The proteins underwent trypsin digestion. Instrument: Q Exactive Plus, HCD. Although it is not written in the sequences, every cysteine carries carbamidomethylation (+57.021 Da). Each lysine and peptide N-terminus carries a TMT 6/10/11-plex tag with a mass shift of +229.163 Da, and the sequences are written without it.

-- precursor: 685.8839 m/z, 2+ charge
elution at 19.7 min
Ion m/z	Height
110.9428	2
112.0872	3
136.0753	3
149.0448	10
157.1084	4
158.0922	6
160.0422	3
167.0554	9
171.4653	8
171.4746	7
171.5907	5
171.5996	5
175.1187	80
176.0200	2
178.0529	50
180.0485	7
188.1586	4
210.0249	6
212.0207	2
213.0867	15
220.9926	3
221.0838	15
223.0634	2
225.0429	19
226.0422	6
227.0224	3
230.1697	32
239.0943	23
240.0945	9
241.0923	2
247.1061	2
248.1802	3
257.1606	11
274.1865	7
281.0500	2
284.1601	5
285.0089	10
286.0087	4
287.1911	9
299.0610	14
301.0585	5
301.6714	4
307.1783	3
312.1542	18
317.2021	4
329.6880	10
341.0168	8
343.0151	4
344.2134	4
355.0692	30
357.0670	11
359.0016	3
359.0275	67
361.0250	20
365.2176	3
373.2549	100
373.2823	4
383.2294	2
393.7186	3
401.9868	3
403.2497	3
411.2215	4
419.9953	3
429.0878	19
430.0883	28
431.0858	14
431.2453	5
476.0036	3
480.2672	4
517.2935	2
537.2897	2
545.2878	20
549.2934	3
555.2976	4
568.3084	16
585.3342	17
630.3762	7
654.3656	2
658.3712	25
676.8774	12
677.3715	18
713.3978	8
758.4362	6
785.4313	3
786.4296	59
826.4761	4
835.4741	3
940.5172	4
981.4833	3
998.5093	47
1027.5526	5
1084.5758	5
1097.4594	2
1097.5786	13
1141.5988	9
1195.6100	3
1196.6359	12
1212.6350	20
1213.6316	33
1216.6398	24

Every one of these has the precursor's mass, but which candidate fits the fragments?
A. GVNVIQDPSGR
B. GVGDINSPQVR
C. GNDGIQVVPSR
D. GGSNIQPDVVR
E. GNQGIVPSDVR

Option: D; peptide: GGSNIQPDVVR.

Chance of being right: 0.99
Peaks accounted for: y_1 +R 175.12, y_2 +V 274.19, y_3 +V 373.25, y_5 +PD 585.33, y_6 +Q 713.40, y_7 +I 826.48, y_8 +N 940.52, y_9 +S 1027.55, y_10 +G 1084.58, b_1 +G 287.19, b_2 +G 344.21, b_3 +S 431.25, b_4 +N 545.29, b_5 +I 658.37, b_6 +Q 786.43, b_8 +PD 998.51, b_9 +V 1097.58, b_10 +V 1196.64, y_1-H2O 157.11, y_1-NH3 158.09, y_2-NH3 257.16, y_5-NH3 568.31, b_8-NH3 981.48, a_3 403.25, a_4 517.29, a_5 630.38, a_6 758.44, prec-H2O^2+ 676.88, prec-NH3^2+ 677.37, int. PD 213.09, int. PDV 312.15, int. PDVV 411.22, R-NH3 immonium 112.09, intact tag 230.17